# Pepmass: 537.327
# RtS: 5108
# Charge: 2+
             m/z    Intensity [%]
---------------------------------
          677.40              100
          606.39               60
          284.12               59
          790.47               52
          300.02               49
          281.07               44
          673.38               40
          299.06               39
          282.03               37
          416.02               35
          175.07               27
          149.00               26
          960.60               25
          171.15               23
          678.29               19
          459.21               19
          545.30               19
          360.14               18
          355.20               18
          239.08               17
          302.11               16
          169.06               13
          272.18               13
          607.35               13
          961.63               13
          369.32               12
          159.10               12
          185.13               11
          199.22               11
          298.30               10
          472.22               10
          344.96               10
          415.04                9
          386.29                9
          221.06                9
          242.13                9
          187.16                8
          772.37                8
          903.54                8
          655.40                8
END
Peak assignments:
y1 +R	175.07
y3 +AN	360.14
y4 +V	459.21
y5 +F	606.39
y6 +A	677.40
y7 +L	790.47
y8 +L	903.54
y9 +G	960.60
b2 +IG	171.15
b3 +L	284.12
y2-NH3	272.18
a4	369.32
y5 isotope	607.35
y6 isotope	678.29
y9 isotope	961.63
Proposed sequence: IGLLAFVANR [confident]
Modifications: none | Formula: C50H84N14O12 | Calculated mass: 1072.6393 Da | Share of listed intensity explained: 49% | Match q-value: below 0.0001 | Order taken from the database: A8-N9

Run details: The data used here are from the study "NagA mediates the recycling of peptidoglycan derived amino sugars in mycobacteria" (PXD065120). Source species: Mycolicibacterium smegmatis. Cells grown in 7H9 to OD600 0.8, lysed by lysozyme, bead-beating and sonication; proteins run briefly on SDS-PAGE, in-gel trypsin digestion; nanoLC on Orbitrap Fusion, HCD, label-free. Sample conditions: material: whole cells; medium: Middlebrook 7H9; time: mid-exponential phase (OD600 0.8); genotype: nagA deletion mutant. Protein cleavage by trypsin. The measurements were made on Orbitrap Fusion. Expect fragment mass errors of up to 0.5 m/z.